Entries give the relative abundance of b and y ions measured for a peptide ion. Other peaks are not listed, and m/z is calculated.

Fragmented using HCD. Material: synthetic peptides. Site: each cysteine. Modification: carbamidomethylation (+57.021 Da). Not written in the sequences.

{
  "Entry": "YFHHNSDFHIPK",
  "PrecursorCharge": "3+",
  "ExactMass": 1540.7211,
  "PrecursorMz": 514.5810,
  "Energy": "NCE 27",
  "mz_array": [147.113,244.166,247.658,293.132,311.139,321.192,350.154,357.250,378.706,393.670,422.222,448.198,451.183,479.243,494.309,524.717,547.773,585.257,593.247,616.302,641.377,649.789,689.836,698.315,699.300,756.404,843.436,901.359,957.479,1048.427,1094.538,1185.486],
  "intensity_array": [13,100,6,2,9,26,5,10,1,6,2,14,15,6,5,4,25,6,67,59,8,22,21,2,2,5,4,12,4,12,2,3],
  "ion": ["y1","y2","y4^2+","b4^2+","b2","y5^2+","b5^2+","y3","y6^2+","b6^2+","y7^2+","b3","b7^2+","y8^2+","y4","b8^2+","y9^2+","b4","b9^2+","y10^2+","y5","b10^2+","y11^2+","b11^2+","b5","y6","y7","b7","y8","b8","y9","b9"]
}

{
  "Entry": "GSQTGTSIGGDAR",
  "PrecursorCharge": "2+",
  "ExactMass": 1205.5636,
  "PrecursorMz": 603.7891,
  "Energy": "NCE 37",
  "mz_array": [145.061,175.119,246.156,273.119,294.659,361.183,374.167,418.204,431.188,475.226,532.236,588.310,619.268,675.342,732.352,776.390,789.374,833.411,934.459,1062.517],
  "intensity_array": [7,11,100,7,1,2,6,6,1,51,1,21,1,34,1,19,1,50,37,1],
  "ion": ["b2","y1","y2","b3","y6^2+","y3","b4","y4","b5","y5","b6","y6","b7","y7","b8","y8","b9","y9","y10","y11"]
}

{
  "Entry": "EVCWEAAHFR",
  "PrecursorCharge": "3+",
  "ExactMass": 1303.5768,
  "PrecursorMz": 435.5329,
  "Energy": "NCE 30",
  "mz_array": [175.119,229.118,230.127,265.645,301.164,322.187,365.685,458.725,459.246,538.740,601.320,730.363,916.442],
  "intensity_array": [16,5,23,12,26,34,23,23,41,31,88,100,16],
  "ion": ["y1","b2","y3^2+","y4^2+","y5^2+","y2","y6^2+","y7^2+","y3","y8^2+","y5","y6","y7"]
}

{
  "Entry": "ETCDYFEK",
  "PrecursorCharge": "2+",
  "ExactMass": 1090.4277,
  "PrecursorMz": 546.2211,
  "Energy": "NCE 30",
  "mz_array": [147.113,231.098,276.155,423.224,431.176,481.700,586.287,669.218,701.314,861.345,962.392],
  "intensity_array": [50,8,42,69,40,13,68,1,99,100,10],
  "ion": ["y1","b2","y2","y3","y6^2+","y7^2+","y4","b5","y5","y6","y7"]
}

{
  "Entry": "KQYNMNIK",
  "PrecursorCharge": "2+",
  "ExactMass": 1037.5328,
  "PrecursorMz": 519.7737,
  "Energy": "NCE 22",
  "mz_array": [147.113,257.161,260.197,374.240,390.179,446.721,455.726,619.323,779.350,782.387,892.435,910.445],
  "intensity_array": [28,7,14,3,4,6,12,18,19,73,30,100],
  "ion": ["y1","b2","y2","y3","b6^2+","b7^2+","y7^2+","y5","b6","y6","b7","y7"]
}

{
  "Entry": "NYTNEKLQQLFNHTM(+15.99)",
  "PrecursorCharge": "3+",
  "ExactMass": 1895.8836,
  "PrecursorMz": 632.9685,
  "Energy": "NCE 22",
  "mz_array": [166.053,267.101,278.114,333.139,379.161,389.681,404.160,432.217,453.711,493.204,496.246,517.740,518.203,560.275,574.282,616.817,638.329,665.271,702.851,759.872,778.355,810.396,815.902,863.426,891.928,906.414,991.484,1034.472,1119.543,1147.556],
  "intensity_array": [26,2,25,1,4,1,2,1,2,1,3,2,4,4,1,4,4,15,5,25,8,100,1,1,3,4,1,1,1,1],
  "ion": ["y1","y2","b2","y5^2+","b3","y6^2+","y3","b7^2+","y7^2+","b4","b8^2+","y8^2+","y4","b9^2+","y9^2+","b10^2+","y10^2+","y5","y11^2+","y12^2+","y6","y13^2+","b13^2+","b7","y14^2+","y7","b8","y8","b9","y9"]
}

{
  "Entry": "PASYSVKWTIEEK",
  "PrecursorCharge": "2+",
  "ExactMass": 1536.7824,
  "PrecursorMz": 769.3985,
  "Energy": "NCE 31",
  "mz_array": [147.113,169.097,256.129,276.155,405.198,419.193,506.225,518.282,560.306,605.293,619.330,641.838,685.354,720.872,733.388,805.409,919.467,933.504,1020.515,1032.572,1119.604,1133.599,1262.642,1282.668,1369.700,1391.684,1440.737],
  "intensity_array": [49,88,86,83,42,31,33,31,6,10,54,15,100,64,29,97,17,96,6,45,92,20,29,29,47,7,25],
  "ion": ["y1","b2","b3","y2","y3","b4","b5","y4","y9^2+","b6","y5","y10^2+","y11^2+","y12^2+","b7","y6","b8","y7","b9","y8","y9","b10","b11","y10","y11","b12","y12"]
}